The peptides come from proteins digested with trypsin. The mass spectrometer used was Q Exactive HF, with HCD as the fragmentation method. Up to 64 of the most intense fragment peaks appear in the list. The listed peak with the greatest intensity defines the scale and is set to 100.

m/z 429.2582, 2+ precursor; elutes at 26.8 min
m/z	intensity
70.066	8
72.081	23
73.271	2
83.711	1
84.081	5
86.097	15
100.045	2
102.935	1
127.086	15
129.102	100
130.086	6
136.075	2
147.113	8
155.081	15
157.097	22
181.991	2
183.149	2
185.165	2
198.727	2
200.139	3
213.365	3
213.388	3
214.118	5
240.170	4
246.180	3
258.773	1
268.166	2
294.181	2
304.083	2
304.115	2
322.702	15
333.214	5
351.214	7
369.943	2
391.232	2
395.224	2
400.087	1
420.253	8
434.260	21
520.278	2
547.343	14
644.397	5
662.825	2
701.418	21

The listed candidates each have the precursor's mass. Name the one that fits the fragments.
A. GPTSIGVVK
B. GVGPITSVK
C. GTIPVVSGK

The answer is B. The b and y ions that match come to 3 for A, 11 for B and 1 for C.

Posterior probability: 99%
Matched peaks:
  129.10 a2
  72.08 imm(V)
  157.10 b2
  434.26 y4
  701.42 y7
  322.70 y6 2+
  86.10 imm(L/I)
  155.08 int. GP
  127.09 int. GP-CO
  547.34 y5
  70.07 imm(P)
  147.11 y1
  420.25 p-H2O 2+
  351.21 y7 2+
  130.09 y1-NH3
  214.12 b3
  333.21 y3
  84.08 imm(K-NH3)
  644.40 y6
  246.18 y2
  268.17 int. GPI